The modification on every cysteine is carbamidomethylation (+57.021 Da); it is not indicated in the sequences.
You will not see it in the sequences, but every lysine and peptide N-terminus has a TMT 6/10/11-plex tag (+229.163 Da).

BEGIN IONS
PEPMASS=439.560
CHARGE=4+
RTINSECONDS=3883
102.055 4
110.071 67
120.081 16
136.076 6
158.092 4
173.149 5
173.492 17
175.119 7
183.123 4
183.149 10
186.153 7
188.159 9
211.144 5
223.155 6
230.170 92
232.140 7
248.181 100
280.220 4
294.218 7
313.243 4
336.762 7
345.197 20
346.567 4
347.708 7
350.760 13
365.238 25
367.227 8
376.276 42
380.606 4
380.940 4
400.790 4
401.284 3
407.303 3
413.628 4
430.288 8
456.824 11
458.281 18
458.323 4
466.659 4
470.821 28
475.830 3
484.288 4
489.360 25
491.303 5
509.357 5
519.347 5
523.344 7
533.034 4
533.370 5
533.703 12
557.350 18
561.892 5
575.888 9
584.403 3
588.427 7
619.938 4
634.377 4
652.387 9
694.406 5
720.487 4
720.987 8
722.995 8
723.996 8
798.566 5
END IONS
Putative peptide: KLTRPLVLK (99%)
Mods: only the fixed ones
Calculated mass: 1754.2114 Da
Backbone bonds with an ion: 7 of 8
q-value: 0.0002
Observed mass: 1754.211 Da
Order not fixed by the main ion series: P5-L6
Peaks accounted for: tag ion = 230.170, y1 = 376.276, b4-NH3(2+) = 470.821, y2 = 489.360, b2(2+) = 350.760, b6-NH3(2+) = 575.888, y3 = 588.427, b1(2+) = 294.218, y5 = 798.566, b5-NH3(2+) = 519.347, b3(2+) = 401.284, b6(2+) = 584.403

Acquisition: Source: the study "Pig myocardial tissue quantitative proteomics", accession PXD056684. Taxonomy: Sus scrofa domesticus. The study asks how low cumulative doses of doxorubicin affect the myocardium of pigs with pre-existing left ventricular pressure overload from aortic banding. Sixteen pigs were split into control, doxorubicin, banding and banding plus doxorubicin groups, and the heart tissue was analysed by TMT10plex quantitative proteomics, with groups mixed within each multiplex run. Experimental condition: strain: Large White; material: myocardial tissue. The peptides come from proteins digested with trypsin. For these measurements the instrument was Orbitrap Fusion and fragmentation was done by HCD.